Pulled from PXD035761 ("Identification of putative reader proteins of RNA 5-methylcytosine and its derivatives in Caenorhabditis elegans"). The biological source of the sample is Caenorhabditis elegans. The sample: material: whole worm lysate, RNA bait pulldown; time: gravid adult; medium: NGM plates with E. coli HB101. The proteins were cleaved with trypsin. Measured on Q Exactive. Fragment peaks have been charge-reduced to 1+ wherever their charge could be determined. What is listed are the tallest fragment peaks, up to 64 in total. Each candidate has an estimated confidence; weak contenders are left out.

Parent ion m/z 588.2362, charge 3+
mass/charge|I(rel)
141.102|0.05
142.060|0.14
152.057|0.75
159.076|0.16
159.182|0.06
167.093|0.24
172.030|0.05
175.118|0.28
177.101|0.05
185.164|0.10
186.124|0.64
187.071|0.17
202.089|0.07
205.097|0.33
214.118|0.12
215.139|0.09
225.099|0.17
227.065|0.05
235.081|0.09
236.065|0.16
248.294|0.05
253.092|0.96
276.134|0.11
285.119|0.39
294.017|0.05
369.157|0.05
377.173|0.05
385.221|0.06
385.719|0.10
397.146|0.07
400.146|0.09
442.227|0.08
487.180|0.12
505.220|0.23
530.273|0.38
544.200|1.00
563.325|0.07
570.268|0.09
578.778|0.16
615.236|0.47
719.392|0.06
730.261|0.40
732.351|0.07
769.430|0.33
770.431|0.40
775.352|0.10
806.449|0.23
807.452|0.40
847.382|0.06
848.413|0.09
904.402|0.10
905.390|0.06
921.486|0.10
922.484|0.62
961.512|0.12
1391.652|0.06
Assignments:
544.200: y5
615.236: y6
730.261: y7
285.119: y2
505.220: b3
487.180: y4
904.402: b7
400.146: y3
732.351: b5
397.146: int(GSDH)
847.382: b6
Shortlist:
1. YFH[Carbamidomethyl]INDGEDAGSDHE 70%
2. other 30%